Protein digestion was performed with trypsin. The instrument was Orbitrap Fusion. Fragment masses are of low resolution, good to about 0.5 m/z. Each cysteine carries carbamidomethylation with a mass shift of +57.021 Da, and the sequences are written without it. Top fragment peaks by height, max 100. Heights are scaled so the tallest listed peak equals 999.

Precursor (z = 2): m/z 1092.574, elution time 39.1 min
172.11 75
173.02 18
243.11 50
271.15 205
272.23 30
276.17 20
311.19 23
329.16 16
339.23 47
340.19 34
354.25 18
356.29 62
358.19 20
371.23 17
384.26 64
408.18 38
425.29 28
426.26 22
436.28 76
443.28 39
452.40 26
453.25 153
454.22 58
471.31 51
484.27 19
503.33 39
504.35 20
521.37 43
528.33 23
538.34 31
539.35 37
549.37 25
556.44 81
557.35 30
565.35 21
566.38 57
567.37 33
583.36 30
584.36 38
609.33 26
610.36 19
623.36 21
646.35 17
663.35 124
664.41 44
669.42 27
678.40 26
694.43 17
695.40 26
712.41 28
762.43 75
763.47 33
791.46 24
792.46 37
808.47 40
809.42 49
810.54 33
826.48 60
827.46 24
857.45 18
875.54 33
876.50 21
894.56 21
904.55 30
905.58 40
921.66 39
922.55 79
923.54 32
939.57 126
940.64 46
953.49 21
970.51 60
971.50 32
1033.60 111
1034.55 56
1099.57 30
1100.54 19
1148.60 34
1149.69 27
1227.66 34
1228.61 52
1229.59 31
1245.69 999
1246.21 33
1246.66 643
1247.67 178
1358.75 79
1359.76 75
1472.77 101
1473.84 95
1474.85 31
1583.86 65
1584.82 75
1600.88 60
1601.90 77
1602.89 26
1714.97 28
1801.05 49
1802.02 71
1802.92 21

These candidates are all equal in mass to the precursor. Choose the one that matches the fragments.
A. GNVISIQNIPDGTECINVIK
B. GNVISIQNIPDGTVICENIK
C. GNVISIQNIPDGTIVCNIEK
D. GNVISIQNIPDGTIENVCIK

C, which is GNVISIQNIPDGTIVCNIEK.

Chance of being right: 0.99
Ions assigned: 276.17 [y2] | 503.33 [y4] | 663.35 [y5] | 762.43 [y6] | 875.54 [y7] | 1033.60 [y9] | 1148.60 [y10] | 1245.69 [y11] | 623.36 [y11²⁺] | 1358.75 [y12] | 1472.77 [y13] | 1600.88 [y14] | 1801.05 [y16] | 172.11 [b2] | 271.15 [b3] | 384.26 [b4] | 471.31 [b5] | 584.36 [b6] | 712.41 [b7] | 826.48 [b8] | 939.57 [b9] | 371.23 [y3-H2O] | 646.35 [y5-NH3] | 857.45 [y7-H2O] | 1227.66 [y11-H2O] | 1228.61 [y11-NH3] | 1583.86 [y14-NH3] | 453.25 [b5-H2O] | 566.38 [b6-H2O] | 694.43 [b7-H2O] | 695.40 [b7-NH3] | 808.47 [b8-H2O] | 809.42 [b8-NH3] | 921.66 [b9-H2O] | 922.55 [b9-NH3] | 243.11 [a3] | 356.29 [a4] | 443.28 [a5] | 556.44 [a6] | 664.41 [y5 13C] | 763.47 [y6 13C] | 810.54 [b8-NH3 13C] | 827.46 [b8 13C] | 876.50 [y7 13C] | 923.54 [b9-NH3 13C] | 940.64 [b9 13C] | 1034.55 [y9 13C] | 1149.69 [y10 13C] | 1229.59 [y11-NH3 13C] | 1359.76 [y12 13C] | 1473.84 [y13 13C] | 1584.82 [y14-NH3 13C]